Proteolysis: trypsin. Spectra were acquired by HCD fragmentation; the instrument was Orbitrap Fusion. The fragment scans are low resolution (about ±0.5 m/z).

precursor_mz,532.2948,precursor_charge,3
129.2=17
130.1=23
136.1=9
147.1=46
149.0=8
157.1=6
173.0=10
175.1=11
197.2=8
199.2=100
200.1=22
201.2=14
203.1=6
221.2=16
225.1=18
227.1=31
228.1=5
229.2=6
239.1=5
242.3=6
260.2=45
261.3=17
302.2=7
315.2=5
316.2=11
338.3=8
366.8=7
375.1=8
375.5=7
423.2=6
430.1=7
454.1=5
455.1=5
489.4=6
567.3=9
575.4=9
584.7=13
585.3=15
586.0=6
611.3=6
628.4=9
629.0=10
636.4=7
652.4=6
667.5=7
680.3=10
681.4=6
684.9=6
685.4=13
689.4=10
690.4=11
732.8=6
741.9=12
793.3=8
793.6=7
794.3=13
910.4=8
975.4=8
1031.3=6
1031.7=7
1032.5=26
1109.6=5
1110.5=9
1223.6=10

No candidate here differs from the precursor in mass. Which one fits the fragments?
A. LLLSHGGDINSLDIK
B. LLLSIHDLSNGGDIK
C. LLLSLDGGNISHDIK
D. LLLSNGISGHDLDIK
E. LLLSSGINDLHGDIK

A, sequence LLLSHGGDINSLDIK. Matching the b and y ions to the spectrum gives 14 for A, 12 for B, 9 for C, 10 for D and 9 for E.

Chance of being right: 99%
Fragment assignments: 129.2 is y1-H2O; 130.1 is y1-NH3; 147.1 is y1; 199.2 is a2; 227.1 is b2; 242.3 is y2-H2O; 260.2 is y2; 375.1 is y3; 454.1 is b9^2+; 575.4 is y5; 584.7 is y11^2+; 628.4 is y12^2+; 684.9 is y13^2+; 689.4 is y6; 793.3 is b8; 1031.7 is y10